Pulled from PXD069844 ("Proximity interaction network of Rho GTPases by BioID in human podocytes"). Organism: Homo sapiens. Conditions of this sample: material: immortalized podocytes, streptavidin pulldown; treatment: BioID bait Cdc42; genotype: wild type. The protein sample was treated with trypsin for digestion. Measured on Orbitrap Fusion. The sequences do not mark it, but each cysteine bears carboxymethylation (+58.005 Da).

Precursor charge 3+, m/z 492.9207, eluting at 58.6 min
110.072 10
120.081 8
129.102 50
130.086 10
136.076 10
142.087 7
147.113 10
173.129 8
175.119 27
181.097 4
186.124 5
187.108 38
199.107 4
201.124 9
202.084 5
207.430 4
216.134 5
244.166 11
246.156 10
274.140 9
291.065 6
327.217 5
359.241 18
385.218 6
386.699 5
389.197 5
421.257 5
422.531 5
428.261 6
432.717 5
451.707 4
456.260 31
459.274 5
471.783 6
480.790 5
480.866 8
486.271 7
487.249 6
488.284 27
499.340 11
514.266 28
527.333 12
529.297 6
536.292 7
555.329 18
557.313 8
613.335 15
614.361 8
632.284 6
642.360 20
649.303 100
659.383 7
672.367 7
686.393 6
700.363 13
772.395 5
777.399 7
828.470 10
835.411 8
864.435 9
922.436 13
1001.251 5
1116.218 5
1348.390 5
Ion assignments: none made
Candidates: unidentified